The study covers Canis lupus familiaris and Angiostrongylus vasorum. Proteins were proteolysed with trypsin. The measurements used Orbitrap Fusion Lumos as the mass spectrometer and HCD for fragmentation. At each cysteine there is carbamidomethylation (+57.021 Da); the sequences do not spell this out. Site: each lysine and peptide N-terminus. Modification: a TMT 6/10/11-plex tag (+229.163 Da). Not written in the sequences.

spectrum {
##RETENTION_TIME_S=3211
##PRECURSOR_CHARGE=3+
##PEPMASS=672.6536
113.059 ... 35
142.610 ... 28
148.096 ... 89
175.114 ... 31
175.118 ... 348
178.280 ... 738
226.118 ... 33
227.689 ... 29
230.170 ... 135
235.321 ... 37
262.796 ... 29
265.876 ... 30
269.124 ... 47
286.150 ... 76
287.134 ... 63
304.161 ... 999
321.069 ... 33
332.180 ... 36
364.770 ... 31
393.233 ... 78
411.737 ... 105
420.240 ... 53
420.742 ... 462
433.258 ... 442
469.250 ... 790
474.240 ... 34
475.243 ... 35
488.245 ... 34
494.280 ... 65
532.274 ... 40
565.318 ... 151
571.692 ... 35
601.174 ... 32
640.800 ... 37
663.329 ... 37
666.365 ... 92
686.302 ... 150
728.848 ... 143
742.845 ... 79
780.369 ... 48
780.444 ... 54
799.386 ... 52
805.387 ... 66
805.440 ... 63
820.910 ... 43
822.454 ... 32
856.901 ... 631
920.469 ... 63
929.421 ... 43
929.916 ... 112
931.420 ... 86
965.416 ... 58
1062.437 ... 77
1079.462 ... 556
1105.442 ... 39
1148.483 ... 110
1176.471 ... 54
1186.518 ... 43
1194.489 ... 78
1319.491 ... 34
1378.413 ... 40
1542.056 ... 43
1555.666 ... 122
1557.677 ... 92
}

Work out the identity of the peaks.
y1 175.118, y2 304.161, y4 532.274, y6 805.387, y7 965.416, y8 1079.462, y9 1194.489, b1 393.233, b2 494.280, b3 565.318, b4 666.365, b5++ 411.737, b6++ 469.250, b9++ 686.302, b10++ 742.845, b11++ 799.386, b12++ 856.901, y2-H2O 286.150, y2-NH3 287.134, y8-NH3 1062.437, y9-H2O 1176.471, b5-NH3 805.440, b6-NH3 920.469, CC internal 321.069, tag ion 230.170

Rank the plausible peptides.
YTATRDNCCILDER [99%]

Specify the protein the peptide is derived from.
Fibrinogen gamma chain (FGG, P12800, Canis lupus), residues 1 to 14.